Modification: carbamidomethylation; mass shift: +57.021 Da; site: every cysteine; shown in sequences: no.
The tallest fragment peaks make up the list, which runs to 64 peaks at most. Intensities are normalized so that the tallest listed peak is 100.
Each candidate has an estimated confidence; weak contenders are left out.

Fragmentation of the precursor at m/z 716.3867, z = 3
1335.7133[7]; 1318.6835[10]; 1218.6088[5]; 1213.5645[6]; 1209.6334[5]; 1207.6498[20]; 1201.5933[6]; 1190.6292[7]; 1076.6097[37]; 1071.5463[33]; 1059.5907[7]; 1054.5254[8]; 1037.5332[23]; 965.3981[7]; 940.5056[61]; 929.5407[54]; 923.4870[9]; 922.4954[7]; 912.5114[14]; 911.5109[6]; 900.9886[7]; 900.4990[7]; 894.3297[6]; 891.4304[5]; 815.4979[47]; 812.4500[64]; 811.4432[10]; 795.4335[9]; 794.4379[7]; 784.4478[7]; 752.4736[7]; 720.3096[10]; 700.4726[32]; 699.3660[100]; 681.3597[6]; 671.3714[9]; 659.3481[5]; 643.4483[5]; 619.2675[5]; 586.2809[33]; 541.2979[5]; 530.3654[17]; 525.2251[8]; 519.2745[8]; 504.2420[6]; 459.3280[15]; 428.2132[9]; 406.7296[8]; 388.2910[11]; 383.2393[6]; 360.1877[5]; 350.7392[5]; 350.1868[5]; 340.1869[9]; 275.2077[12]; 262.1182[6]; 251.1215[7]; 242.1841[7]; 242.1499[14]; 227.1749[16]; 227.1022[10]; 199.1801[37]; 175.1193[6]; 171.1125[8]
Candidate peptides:
* KGSSPELIQMFNN(deam)GLAALKK (99%)
Mods: deamidation on N13; Monoisotopic mass: 2146.1456 Da; Mass error: -3.4 ppm; Bond coverage: 14 of 19; Taxon: Streptococcus mutans; Observed mass: 2146.138 Da
Labelled peaks: 171.11: int(GL); 199.18: int(LI-CO); 227.10: int(PE); 227.17: int(LI); 242.15: int(IQ); 242.18: int(LK); 262.12: int(FN); 275.21: y2; 340.19: int(PEL); 350.19: b7^2; 350.74: y7^2; 360.19: b4; 388.29: y3; 406.73: b8^2; 459.33: y4; 530.37: y5; 586.28: b6; 643.45: y6; 671.37: a7; 681.36: b7-H2O; 699.37: b7; 700.47: y7; 794.44: b8-H2O; 812.45: b8; 815.50: y8; 912.51: y9-NH3; 922.50: b9-H2O; 923.49: b9-NH3; 929.54: y9; 940.51: b9; 1054.53: b10-NH3; 1059.59: y10-NH3; 1071.55: b10; 1076.61: y10; 1190.63: y11-NH3; 1201.59: b11-NH3; 1207.65: y11; 1218.61: b11; 1318.68: y12-NH3; 1335.71: y12

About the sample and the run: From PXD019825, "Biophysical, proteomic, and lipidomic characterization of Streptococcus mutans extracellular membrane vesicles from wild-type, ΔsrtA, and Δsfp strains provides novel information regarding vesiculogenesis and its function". The specimen is from Streptococcus mutans serotype C. The digest was prepared with trypsin. Note that the instrument was Q Exactive HF.